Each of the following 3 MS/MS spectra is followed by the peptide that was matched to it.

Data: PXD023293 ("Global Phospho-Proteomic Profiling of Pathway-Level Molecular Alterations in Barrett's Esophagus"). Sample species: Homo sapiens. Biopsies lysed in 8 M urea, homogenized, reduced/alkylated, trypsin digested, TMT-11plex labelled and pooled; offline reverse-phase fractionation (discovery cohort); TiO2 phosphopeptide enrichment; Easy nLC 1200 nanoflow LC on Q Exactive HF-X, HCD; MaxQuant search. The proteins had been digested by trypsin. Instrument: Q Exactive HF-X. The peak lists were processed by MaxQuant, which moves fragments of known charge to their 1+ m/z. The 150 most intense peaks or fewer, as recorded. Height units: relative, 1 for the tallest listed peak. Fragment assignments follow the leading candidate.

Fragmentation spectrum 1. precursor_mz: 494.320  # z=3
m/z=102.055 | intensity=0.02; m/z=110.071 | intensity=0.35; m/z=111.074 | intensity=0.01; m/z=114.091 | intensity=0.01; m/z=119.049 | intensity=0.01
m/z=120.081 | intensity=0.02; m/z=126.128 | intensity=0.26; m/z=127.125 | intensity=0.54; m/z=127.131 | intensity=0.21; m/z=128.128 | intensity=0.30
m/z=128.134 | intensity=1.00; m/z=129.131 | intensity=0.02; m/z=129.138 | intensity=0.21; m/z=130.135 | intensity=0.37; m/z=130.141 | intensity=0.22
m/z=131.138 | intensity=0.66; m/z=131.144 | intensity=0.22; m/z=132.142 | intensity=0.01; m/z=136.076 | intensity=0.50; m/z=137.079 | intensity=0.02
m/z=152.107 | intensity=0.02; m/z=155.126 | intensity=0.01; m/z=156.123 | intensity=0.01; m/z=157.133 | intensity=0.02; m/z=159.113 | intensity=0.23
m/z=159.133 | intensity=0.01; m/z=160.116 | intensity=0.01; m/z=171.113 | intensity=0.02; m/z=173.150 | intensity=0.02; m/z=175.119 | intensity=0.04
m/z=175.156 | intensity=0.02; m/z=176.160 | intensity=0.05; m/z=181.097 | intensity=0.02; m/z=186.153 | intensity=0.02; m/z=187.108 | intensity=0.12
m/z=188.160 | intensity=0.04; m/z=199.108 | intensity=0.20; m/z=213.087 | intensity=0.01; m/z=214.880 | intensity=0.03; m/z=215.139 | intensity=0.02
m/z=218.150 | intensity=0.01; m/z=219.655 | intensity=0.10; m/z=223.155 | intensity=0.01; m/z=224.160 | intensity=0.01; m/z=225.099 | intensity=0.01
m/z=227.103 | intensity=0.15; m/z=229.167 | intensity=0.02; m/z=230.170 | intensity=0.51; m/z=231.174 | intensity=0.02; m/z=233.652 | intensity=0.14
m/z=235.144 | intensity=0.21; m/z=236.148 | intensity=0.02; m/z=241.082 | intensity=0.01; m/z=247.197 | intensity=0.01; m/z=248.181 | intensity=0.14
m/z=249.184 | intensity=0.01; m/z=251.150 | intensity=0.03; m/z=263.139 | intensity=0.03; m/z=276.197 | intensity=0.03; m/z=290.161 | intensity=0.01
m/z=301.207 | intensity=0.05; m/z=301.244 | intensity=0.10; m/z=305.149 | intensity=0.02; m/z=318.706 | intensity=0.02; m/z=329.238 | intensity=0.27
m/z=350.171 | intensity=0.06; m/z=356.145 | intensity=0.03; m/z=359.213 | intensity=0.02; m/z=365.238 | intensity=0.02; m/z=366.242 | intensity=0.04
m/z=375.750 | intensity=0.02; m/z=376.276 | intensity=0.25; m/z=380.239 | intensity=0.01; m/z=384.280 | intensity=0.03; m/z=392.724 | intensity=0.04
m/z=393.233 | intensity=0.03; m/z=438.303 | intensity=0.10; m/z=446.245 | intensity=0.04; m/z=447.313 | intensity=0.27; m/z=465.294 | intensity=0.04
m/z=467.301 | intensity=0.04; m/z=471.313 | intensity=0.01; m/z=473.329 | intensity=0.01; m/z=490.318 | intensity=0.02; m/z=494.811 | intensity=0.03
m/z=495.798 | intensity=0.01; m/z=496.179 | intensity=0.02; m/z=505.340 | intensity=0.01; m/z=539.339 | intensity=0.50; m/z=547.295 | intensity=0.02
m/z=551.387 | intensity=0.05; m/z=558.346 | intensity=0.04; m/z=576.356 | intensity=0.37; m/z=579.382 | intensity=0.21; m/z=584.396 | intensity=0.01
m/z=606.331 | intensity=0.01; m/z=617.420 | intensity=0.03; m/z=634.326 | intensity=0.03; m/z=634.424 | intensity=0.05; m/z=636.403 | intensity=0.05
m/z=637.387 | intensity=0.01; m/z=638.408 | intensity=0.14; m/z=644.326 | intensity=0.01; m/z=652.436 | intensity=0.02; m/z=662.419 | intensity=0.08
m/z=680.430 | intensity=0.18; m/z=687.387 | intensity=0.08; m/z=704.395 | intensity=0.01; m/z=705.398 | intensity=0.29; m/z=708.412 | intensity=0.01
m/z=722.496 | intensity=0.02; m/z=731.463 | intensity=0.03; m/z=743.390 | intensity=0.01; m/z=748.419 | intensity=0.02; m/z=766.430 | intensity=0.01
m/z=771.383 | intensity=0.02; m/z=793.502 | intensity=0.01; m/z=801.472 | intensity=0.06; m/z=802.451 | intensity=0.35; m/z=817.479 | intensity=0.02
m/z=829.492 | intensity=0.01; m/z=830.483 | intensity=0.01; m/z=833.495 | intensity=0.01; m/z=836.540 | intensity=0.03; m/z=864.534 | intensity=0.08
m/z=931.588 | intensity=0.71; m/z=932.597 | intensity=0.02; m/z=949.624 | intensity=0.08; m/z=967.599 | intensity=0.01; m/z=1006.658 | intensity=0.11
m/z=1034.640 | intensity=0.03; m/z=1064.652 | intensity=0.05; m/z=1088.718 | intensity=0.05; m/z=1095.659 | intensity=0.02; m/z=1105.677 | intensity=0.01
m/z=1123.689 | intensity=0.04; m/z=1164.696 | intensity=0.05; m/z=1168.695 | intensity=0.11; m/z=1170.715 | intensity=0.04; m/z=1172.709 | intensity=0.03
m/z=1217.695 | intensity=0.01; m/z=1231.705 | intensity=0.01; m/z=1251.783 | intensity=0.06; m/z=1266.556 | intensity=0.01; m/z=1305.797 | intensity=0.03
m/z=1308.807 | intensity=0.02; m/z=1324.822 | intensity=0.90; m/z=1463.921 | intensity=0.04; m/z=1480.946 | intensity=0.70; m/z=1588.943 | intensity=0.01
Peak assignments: y1 376.28, y2 447.31, y2²⁺ 224.16, y4 617.42, y5 731.46, y6 1088.72, b1 393.23, b2²⁺ 375.75, b3 864.53, b5 1034.64, b6 1105.68, a1 365.24, a2 722.50, a3 836.54, precursor 1480.95, Y immonium 136.08, intact tag 230.17, tag reporter 126.13, tag reporter 127.13, tag reporter 127.13, tag reporter 128.13, tag reporter 128.13, tag reporter 129.13, tag reporter 129.14, tag reporter 130.14, tag reporter 130.14, tag reporter 131.14, tag reporter 131.14, tag reporter isotope 132.14, Y immonium isotope 137.08, intact tag isotope 231.17
Peptide call: [TMT6plex]-YK[TMT6plex]NIGAK[TMT6plex] [highly likely, 90%]
Matched intensity: 44%; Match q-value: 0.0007

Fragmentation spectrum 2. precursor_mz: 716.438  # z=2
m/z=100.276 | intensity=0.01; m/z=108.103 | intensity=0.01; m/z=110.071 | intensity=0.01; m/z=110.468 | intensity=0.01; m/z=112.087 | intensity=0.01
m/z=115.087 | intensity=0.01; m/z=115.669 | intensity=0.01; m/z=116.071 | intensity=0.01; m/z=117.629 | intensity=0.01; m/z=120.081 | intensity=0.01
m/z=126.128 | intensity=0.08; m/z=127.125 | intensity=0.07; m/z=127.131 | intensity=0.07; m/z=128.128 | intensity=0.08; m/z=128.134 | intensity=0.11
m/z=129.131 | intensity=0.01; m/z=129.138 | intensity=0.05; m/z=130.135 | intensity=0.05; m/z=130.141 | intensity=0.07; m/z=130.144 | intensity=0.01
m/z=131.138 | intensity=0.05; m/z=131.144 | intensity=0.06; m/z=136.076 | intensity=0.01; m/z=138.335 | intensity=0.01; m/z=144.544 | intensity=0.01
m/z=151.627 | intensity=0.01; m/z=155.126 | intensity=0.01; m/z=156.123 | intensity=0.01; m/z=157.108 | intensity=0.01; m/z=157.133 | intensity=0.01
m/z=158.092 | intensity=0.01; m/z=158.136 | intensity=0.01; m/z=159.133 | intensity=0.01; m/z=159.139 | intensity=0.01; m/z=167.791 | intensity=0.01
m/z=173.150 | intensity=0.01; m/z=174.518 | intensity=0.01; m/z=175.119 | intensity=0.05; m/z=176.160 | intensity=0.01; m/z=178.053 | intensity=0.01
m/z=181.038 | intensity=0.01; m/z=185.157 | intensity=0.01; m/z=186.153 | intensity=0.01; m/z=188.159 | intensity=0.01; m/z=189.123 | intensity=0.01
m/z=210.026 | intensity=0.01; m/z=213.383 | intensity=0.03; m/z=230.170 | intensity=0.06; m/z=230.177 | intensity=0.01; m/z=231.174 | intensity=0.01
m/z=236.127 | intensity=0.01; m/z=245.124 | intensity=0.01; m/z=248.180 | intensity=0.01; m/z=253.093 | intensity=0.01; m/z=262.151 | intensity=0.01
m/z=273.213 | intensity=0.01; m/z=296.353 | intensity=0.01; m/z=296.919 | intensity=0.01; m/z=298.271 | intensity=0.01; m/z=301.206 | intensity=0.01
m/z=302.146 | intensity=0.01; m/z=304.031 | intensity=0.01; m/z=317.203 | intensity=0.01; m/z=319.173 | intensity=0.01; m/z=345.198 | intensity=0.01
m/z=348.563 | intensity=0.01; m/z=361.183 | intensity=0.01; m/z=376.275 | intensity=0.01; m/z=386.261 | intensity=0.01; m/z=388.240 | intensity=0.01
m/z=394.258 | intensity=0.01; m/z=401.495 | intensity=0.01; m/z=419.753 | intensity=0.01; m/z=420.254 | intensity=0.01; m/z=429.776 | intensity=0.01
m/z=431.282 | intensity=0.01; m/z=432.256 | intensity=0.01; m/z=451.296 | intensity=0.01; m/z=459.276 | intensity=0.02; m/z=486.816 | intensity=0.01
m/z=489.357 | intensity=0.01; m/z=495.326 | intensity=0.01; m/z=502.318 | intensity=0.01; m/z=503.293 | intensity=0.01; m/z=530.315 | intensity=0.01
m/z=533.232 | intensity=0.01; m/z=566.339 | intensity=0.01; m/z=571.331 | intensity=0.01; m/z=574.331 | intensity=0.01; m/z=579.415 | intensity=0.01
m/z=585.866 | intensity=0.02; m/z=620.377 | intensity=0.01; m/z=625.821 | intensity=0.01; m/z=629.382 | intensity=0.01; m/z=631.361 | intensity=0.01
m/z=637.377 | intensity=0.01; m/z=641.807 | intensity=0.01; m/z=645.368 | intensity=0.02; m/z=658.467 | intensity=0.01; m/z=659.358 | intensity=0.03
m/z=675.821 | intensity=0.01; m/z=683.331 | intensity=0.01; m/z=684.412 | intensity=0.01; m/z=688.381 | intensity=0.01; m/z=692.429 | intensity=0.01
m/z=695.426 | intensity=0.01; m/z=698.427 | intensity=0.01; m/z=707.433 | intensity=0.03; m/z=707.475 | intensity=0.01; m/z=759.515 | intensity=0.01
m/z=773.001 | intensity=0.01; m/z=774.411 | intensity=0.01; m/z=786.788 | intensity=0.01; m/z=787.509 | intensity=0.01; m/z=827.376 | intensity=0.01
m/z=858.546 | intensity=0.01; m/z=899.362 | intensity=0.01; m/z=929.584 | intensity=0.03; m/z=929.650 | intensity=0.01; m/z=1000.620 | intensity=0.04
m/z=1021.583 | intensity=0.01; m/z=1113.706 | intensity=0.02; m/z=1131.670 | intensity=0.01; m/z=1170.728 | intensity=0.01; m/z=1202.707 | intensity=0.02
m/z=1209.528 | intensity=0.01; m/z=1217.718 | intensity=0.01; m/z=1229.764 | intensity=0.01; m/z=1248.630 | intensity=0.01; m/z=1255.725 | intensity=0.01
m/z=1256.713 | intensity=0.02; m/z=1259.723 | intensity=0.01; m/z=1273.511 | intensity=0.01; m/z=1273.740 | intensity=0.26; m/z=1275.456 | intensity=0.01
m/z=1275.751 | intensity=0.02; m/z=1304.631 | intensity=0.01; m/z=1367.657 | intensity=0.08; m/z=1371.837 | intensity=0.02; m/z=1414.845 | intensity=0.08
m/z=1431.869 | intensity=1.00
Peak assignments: y1 175.12, y2 262.15, y3 319.17, y4 432.26, y5 503.29, y6 574.33, y7 645.37, y8 774.41, y9 1131.67, y9²⁺ 566.34, b1 301.21, b2 658.47, b3 787.51, b4 858.55, b5 929.58, b6 1000.62, b7 1113.71, b8 1170.73, b8²⁺ 585.87, b9²⁺ 629.38, y1-H2O 157.11, y1-NH3 158.09, y2-NH3 245.12, y3-NH3 302.15, b9-H2O²⁺ 620.38, a1 273.21, a3 759.52, precursor-H2O²⁺ 707.43, precursor 1431.87, R-NH3 immonium 112.09, intact tag 230.17, tag reporter 126.13, tag reporter 127.13, tag reporter 127.13, tag reporter 128.13, tag reporter 128.13, tag reporter 129.13, tag reporter 129.14, tag reporter 130.14, tag reporter 130.14, tag reporter 130.14, tag reporter 131.14, tag reporter 131.14, intact tag isotope 231.17
Peptide call: [TMT6plex]-AK[TMT6plex]EAAALGSR [highly likely, 90%]
Matched intensity: 70%; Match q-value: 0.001

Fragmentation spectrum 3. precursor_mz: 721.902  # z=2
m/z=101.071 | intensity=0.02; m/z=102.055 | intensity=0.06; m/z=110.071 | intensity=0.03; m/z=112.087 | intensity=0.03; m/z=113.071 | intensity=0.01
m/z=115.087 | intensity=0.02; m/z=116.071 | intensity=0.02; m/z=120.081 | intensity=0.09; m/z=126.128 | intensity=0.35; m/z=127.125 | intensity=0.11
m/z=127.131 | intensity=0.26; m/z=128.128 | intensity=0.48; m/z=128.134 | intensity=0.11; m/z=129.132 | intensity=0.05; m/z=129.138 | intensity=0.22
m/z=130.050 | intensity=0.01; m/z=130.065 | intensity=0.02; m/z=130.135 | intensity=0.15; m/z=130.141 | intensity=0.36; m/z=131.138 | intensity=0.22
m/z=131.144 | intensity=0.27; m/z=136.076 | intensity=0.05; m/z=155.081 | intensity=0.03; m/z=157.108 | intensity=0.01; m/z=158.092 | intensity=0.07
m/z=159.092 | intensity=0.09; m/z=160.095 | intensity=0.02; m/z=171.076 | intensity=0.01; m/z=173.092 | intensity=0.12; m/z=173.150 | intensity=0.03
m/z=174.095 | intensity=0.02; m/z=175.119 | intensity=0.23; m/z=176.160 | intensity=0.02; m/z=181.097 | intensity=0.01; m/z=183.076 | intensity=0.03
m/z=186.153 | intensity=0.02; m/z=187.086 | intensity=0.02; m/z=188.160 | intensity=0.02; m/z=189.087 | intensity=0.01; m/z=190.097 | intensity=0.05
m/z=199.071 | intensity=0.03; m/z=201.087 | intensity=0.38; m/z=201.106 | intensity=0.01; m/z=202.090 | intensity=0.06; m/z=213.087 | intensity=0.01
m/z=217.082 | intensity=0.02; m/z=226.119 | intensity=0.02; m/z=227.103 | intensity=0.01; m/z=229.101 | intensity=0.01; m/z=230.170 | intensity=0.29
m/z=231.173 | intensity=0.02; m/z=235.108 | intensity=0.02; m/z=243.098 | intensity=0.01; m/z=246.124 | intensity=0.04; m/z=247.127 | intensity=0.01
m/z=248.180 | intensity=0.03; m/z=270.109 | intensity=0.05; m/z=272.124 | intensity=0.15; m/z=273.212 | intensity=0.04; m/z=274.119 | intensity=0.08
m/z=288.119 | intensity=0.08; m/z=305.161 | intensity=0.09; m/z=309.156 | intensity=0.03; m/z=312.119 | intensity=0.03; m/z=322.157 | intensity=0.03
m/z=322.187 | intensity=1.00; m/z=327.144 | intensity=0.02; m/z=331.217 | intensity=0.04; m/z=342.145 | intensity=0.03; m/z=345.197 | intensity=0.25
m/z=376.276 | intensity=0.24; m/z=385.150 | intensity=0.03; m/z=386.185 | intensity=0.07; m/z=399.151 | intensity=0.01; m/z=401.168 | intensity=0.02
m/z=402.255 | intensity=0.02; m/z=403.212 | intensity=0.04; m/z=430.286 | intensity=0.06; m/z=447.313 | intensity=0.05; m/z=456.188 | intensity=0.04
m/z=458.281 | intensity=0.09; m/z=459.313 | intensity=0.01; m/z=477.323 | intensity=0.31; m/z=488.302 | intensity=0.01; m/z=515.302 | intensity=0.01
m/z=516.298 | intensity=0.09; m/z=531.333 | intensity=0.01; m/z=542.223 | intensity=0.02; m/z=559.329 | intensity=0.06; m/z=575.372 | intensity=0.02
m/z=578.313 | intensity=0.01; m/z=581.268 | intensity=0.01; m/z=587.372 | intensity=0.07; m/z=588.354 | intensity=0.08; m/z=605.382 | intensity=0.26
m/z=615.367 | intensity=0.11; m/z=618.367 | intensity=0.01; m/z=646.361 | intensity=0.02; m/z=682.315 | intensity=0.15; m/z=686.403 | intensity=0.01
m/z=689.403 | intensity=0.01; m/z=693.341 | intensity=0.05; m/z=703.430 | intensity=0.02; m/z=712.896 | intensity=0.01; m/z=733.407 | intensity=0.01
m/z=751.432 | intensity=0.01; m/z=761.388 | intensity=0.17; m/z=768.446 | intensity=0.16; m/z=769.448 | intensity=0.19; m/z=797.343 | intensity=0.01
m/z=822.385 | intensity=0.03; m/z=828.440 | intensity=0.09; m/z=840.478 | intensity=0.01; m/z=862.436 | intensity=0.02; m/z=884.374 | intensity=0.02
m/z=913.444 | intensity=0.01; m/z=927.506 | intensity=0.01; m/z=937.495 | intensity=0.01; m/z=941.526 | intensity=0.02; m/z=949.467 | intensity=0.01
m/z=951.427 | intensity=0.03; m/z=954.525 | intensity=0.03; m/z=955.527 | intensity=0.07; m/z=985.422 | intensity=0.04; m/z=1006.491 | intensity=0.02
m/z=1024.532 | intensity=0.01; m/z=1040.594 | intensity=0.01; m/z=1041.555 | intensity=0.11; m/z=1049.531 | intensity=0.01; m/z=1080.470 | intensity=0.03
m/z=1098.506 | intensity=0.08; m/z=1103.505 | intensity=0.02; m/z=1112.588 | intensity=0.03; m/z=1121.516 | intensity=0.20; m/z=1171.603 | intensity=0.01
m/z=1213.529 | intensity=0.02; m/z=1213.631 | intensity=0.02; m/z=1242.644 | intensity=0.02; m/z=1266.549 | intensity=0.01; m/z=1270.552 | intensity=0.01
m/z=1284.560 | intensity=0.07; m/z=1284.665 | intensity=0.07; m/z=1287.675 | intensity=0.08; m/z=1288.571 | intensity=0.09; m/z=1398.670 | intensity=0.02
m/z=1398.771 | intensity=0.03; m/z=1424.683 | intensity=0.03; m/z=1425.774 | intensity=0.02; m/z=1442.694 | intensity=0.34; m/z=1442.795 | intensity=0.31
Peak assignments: y1 175.12, y3 403.21, y7 828.44, y8 927.51, y9 1041.56, y10 1112.59, b1 331.22, b2 402.26, b3 516.30, b4 615.37, b6 840.48, b7 941.53, b8 1040.59, y1-H2O 157.11, y1-NH3 158.09, y3-NH3 386.19, y9-NH3 1024.53, a3 488.30, a4 587.37, precursor-H2O²⁺ 712.90, precursor 1442.80, Q immonium 101.07, R-NH3 immonium 112.09, intact tag 230.17, tag reporter 126.13, tag reporter 127.13, tag reporter 127.13, tag reporter 128.13, tag reporter 128.13, tag reporter 129.13, tag reporter 129.14, tag reporter 130.14, tag reporter 130.14, tag reporter 131.14, tag reporter 131.14, intact tag isotope 231.17
Peptide call: [TMT6plex]-TANVPQTVPMR [highly likely, 90%]
Matched intensity: 38%; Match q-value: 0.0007